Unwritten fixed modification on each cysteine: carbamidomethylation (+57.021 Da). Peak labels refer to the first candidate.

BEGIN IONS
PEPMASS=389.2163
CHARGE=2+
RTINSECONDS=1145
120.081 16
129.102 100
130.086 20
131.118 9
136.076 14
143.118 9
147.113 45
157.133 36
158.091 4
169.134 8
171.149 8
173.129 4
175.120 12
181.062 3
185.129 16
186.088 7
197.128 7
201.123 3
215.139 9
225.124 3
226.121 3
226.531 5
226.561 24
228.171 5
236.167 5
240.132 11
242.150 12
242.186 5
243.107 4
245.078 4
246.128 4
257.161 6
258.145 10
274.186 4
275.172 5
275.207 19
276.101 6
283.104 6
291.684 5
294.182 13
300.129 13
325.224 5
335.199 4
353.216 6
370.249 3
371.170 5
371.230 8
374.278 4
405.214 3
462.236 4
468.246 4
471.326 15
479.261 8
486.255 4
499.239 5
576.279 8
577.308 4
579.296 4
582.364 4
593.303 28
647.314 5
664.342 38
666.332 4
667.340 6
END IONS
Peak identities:
m/z 147.113: y1 +K
m/z 294.182: y2 +F
m/z 479.261: y4 +GQ
m/z 240.132: y4(2+)
m/z 593.303: y5 +N
m/z 664.342: y6 +A
m/z 185.129: b2 +LA
m/z 129.102: y1-H2O
m/z 130.086: y1-NH3
m/z 405.214: y3-NH3
m/z 462.236: y4-NH3
m/z 576.279: y5-NH3
m/z 647.314: y6-NH3
m/z 157.133: a2
m/z 243.107: int(ANG)
m/z 300.129: int(NGQ)
m/z 371.170: int(ANGQ)
m/z 120.081: Imm-F
Putative peptide: LANGQFK
Confidence: 98%
Modifications: none
Calculated mass: 776.4181 Da
Error: -0.1 ppm
Share of listed intensity explained: 55%
From protein: Reverse gyrase (rgy, H9UDK4)
Location: 175-181
Observed mass: 776.418 Da
Order taken from the database: G4-Q5

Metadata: Organism of origin: Fervidobacterium pennivorans DSM 9078. Experimental condition: strain: DSM 9078; genome: CP003260. Cleaved with trypsin. Measured on Orbitrap Exploris 480.